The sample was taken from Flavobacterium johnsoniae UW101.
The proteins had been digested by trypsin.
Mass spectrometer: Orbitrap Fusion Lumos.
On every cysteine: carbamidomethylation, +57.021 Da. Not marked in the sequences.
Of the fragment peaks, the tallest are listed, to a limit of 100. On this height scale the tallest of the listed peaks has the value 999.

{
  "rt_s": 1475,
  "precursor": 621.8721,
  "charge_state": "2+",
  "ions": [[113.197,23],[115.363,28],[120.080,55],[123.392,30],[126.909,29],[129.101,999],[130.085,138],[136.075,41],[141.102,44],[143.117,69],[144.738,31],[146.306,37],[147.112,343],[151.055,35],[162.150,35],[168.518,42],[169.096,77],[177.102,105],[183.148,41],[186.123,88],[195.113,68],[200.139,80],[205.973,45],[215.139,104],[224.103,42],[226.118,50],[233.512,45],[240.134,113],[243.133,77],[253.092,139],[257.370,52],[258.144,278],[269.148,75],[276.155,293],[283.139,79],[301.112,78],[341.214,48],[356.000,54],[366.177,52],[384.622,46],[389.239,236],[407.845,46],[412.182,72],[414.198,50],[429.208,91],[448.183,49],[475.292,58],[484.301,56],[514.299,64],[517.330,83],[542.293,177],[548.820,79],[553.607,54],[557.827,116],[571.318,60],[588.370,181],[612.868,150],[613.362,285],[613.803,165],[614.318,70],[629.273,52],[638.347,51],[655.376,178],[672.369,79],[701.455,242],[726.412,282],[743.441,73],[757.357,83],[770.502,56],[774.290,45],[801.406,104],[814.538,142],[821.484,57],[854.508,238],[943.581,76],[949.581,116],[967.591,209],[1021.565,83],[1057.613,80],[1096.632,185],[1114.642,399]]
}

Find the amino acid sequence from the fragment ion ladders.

The neutral mass is 1241.730 Da for the 2+ precursor at m/z 621.8721.

The y series goes from the C-terminus, and its starting value is water plus a proton (19.018):
y1 147.112: +128.094 = K
y2 276.155: +129.043 = E
y3 389.239: +113.084 = L/I
y4 517.330: +128.091 = K
y5 588.370: +71.040 = A
y6 701.455: +113.085 = L/I
y7 814.538: +113.083 = L/I
y8 943.581: +129.043 = E
y10 1114.642: +171.061 = maybe G + N; order not shown
How far from the last y ion to MH+? 128.09 = K

Start at 1.007 (a proton) and follow the b series from the N-terminus:
b2 186.123: +185.116 = maybe G + K; order not shown
b4 429.208: +243.085 = maybe D + Q, or E + N, or G + W; order not shown
b5 542.293: +113.085 = L/I
b6 655.376: +113.083 = L/I
b7 726.412: +71.036 = A
b8 854.508: +128.096 = K
b9 967.591: +113.083 = L/I
b10 1096.632: +129.041 = E
How far from the last b ion to MH+ minus water? 128.09 = K

Across the two ladders, b 186.123 to the complement of y 1114.642: 57.02 = G
Across the two ladders, b 186.123 to the complement of y 943.581: 114.04 = N

Answer: the peptide is KGNEIIAKIEK, with calculated mass 1241.734 Da. The mass differences alone cannot distinguish L from I.

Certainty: almost certain, 99%
Peaks accounted for: 129.101 (y1-H2O); 1114.642 (y10); 147.112 (y1); 276.155 (y2); 613.362 (prec-NH3 2+); 726.412 (b7); 258.144 (y2-H2O); 701.455 (y6); 854.508 (b8); 389.239 (y3); 967.591 (b9); 1096.632 (b10); 588.370 (y5); 655.376 (b6); 542.293 (b5); 612.868 (prec-H2O 2+); 814.538 (y7); 130.085 (y1-NH3); 557.827 (y10 2+); 949.581 (b9-H2O); 215.139 (EI-CO internal); 429.208 (b4); 186.123 (b2); 517.330 (y4); 200.139 (AK internal); 548.820 (b10 2+); 283.139 (b3-NH3); 301.112 (GNE internal); 243.133 (EI internal); 169.096 (b2-NH3); 943.581 (y8); 412.182 (b4-NH3); 514.299 (a5); 475.292 (b9-H2O 2+); 484.301 (b9 2+); 638.347 (b6-NH3); 414.198 (GNEI internal)